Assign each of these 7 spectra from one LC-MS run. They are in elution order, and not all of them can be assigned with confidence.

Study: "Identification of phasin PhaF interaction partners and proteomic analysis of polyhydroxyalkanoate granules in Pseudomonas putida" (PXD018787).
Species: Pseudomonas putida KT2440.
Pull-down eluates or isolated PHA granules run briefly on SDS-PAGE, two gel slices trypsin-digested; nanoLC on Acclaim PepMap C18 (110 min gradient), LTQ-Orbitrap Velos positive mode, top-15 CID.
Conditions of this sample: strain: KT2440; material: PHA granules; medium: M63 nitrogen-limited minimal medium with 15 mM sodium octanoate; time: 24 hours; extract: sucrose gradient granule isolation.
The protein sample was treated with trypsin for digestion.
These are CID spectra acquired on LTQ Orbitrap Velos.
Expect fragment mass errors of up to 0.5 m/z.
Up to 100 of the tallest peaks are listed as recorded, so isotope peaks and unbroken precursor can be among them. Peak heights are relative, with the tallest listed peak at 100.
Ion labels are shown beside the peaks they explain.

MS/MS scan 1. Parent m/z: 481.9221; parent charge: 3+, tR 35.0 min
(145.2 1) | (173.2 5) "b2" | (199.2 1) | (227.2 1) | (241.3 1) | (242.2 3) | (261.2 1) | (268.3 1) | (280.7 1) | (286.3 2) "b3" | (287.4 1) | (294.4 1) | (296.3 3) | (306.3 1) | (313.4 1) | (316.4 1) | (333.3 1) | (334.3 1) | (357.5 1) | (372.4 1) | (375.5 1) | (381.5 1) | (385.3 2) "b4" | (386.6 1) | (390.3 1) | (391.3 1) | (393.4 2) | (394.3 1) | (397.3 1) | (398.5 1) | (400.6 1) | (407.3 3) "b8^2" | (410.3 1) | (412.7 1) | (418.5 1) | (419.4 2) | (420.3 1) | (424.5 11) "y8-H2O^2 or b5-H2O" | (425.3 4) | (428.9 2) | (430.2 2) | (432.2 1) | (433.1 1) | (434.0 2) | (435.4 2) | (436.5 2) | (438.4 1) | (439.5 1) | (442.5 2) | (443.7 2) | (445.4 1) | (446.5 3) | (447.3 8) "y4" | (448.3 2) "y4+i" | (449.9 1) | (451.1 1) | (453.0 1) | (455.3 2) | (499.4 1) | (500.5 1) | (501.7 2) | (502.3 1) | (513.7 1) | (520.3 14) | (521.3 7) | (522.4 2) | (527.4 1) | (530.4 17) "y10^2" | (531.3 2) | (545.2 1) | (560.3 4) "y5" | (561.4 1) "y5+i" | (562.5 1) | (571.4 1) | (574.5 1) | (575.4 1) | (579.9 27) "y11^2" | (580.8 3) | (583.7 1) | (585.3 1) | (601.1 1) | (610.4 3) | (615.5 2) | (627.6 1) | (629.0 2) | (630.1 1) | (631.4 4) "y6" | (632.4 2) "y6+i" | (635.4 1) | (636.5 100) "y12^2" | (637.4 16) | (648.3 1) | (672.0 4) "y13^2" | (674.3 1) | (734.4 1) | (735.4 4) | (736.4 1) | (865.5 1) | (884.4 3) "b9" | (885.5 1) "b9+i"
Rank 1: TALVGHYAAIGENK - high, 99%
Molecular formula: C64H102N18O20; Precursor mass error: -5.1 ppm; Neutral mass: 1442.744 Da

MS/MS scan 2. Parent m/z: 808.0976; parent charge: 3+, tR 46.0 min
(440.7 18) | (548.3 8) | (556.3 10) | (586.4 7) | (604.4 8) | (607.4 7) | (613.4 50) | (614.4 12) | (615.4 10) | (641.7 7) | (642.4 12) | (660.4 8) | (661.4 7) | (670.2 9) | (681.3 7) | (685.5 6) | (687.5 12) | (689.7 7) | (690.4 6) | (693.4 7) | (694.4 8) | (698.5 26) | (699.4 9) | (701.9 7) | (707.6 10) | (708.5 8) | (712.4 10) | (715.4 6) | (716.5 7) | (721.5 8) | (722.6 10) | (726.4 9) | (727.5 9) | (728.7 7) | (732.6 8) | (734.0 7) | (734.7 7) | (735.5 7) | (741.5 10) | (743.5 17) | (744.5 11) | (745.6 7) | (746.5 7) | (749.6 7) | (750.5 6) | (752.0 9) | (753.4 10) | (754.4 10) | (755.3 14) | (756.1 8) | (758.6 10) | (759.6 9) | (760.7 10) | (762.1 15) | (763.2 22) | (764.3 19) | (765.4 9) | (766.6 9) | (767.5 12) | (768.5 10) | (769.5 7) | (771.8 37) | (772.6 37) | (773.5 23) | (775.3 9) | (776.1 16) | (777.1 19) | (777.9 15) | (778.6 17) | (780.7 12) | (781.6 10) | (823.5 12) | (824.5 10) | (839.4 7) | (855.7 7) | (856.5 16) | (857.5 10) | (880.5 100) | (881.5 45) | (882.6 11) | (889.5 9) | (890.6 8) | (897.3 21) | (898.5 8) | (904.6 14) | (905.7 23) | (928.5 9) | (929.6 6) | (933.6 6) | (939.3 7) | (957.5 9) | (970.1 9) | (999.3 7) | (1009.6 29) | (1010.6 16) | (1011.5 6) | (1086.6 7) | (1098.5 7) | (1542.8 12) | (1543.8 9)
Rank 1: unidentified
Neutral mass: 2421.271 Da

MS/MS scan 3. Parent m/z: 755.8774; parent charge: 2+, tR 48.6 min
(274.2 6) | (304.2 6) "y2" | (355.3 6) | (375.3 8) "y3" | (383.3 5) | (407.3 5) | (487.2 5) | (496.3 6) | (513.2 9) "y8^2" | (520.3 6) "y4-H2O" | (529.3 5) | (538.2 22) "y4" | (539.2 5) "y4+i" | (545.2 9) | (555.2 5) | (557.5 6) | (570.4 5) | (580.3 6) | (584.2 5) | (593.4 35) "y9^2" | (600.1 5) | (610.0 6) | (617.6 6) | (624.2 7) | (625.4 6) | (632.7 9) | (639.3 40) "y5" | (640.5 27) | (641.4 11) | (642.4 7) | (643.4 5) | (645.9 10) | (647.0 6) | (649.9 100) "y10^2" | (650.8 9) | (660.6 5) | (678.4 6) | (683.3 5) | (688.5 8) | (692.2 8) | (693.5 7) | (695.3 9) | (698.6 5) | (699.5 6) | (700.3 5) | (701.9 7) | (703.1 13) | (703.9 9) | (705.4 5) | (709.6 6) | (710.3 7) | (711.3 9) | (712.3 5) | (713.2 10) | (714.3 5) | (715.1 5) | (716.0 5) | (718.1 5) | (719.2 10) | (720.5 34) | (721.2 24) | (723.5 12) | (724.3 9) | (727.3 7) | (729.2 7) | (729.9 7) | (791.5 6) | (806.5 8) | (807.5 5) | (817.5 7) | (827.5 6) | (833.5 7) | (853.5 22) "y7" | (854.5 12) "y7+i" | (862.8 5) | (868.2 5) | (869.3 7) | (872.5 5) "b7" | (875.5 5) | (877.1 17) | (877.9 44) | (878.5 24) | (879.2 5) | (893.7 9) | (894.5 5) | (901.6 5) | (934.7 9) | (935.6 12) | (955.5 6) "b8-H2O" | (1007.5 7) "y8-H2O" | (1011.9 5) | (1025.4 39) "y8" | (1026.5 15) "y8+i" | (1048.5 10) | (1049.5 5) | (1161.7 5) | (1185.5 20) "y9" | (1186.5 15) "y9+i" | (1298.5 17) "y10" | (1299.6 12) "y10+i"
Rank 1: LVLC[+57.0215]D[+57.0215]TLTYAER - medium, 75%
Neutral mass: 1509.740 Da

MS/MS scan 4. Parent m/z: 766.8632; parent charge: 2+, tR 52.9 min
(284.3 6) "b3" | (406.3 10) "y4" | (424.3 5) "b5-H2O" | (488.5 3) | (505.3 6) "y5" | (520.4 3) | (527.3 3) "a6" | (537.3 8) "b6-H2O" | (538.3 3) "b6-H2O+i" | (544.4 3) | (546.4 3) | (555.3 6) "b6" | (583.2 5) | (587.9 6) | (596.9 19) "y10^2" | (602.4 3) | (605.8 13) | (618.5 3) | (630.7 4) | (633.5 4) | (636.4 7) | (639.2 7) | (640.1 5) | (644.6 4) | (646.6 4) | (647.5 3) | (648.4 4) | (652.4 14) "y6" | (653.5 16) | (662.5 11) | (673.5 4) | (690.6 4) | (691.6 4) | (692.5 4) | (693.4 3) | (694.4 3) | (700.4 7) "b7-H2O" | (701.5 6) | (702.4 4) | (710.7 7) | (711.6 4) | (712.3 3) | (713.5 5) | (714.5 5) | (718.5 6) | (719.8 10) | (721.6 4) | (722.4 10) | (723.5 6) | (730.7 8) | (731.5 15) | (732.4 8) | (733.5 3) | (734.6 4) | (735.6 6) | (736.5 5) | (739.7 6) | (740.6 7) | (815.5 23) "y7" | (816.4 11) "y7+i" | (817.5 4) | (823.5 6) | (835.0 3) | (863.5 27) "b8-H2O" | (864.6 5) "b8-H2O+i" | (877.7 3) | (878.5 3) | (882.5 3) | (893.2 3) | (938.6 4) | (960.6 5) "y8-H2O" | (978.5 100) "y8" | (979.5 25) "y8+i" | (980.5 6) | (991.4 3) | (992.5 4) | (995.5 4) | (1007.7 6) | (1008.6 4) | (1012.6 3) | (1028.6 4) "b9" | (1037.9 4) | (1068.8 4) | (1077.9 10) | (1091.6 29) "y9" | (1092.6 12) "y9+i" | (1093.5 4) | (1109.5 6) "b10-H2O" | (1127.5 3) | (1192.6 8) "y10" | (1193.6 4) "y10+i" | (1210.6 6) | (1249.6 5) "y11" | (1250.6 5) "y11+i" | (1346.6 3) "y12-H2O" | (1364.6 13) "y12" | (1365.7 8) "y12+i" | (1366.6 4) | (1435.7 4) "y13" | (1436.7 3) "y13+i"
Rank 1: PADGTLYYFVGSDK - high, 99%
Molecular formula: C71H101N15O23; Precursor mass error: -5.0 ppm; Neutral mass: 1531.712 Da

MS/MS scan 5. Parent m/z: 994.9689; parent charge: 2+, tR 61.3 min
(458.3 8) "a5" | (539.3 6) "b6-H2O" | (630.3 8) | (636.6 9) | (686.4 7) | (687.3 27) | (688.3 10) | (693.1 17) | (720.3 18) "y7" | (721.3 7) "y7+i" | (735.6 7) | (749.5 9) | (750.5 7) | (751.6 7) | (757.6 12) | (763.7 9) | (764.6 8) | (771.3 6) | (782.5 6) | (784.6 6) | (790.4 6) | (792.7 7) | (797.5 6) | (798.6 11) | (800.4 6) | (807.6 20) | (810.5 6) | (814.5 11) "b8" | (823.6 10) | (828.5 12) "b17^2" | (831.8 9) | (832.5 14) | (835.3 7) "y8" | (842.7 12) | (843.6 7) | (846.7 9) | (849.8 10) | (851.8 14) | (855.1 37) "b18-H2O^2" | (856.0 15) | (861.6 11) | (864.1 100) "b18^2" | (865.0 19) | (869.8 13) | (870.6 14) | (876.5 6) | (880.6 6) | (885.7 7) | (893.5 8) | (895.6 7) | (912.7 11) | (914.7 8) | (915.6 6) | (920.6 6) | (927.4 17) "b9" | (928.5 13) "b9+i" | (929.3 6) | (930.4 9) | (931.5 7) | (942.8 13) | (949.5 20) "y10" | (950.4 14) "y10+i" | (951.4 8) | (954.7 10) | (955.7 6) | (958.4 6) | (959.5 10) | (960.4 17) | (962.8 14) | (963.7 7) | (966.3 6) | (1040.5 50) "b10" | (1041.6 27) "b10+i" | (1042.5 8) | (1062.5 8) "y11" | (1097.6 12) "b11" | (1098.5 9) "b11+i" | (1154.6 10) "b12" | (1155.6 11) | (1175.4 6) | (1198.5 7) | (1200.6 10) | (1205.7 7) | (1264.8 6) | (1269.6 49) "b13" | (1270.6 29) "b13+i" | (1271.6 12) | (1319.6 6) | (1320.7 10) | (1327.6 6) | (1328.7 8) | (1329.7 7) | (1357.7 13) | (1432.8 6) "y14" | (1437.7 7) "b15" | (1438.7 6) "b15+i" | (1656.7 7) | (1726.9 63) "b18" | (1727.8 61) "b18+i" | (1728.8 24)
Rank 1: GHGFSAQELLGGDPAM[+15.9949]AAPF - fairly high, 90%
Molecular formula: C88H129N23O28S; Precursor mass error: +6.8 ppm; Neutral mass: 1987.923 Da

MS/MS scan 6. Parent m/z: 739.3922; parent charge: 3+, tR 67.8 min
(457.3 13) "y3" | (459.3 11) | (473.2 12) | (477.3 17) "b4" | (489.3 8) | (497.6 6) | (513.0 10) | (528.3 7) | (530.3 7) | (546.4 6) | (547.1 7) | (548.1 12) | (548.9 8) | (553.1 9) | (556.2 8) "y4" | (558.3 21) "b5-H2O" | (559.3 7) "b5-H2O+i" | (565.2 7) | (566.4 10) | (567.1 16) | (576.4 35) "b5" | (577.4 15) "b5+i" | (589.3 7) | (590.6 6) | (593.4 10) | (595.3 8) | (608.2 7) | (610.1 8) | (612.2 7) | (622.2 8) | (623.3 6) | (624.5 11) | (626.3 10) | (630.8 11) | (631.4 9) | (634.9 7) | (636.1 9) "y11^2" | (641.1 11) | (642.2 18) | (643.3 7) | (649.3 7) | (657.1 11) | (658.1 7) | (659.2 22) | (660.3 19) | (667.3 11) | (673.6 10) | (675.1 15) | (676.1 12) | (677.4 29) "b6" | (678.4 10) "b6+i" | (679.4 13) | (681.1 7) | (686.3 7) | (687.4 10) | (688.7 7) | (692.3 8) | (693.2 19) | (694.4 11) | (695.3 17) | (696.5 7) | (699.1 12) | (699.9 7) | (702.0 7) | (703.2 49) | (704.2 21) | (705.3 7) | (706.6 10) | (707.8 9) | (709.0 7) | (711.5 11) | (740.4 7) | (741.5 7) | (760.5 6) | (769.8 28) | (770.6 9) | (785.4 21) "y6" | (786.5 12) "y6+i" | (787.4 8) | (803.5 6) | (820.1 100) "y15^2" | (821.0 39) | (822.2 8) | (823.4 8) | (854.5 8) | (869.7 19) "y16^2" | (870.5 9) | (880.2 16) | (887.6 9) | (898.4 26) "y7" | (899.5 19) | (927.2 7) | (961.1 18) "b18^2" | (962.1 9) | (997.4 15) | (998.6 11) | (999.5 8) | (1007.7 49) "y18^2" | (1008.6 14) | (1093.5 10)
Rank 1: TVYLVTPLGGSEVINDVYFK picked at isotope +2 - high, 98%
Molecular formula: C104H160N22O31; Neutral mass: 2215.155 Da (M+2 peak)

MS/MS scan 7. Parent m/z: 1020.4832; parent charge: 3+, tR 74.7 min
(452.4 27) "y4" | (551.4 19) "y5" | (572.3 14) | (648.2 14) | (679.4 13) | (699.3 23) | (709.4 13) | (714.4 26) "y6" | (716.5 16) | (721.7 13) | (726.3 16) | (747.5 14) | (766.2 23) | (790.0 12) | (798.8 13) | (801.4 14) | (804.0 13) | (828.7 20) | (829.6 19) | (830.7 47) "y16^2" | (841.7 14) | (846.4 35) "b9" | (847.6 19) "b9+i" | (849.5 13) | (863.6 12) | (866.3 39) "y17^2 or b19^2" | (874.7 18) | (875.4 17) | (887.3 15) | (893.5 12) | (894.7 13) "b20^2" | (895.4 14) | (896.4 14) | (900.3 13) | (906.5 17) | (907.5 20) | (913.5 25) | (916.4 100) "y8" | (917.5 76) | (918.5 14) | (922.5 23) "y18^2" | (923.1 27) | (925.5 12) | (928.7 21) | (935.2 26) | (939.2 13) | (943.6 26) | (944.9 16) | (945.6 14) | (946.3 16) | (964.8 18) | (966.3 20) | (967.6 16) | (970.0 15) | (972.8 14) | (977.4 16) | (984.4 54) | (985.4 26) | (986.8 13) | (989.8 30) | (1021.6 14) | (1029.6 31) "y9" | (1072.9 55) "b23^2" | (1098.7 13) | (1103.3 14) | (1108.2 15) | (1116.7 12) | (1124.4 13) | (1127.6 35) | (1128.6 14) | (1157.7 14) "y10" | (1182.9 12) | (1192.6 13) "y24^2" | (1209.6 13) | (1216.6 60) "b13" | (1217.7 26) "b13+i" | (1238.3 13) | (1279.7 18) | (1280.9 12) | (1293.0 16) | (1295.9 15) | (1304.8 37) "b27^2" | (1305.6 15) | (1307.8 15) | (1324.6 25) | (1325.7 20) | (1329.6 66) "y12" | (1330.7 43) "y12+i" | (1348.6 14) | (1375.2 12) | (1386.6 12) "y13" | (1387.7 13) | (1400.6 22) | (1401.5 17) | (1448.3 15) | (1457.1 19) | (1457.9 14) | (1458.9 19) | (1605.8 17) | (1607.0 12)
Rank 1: SGM[+15.9949]LAAEAVADALIAGSEGGDQLN[+0.9840]SYVSAFK - high, 98%
Molecular formula: C131H207N33O49S; Precursor mass error: -5.3 ppm; Neutral mass: 3058.428 Da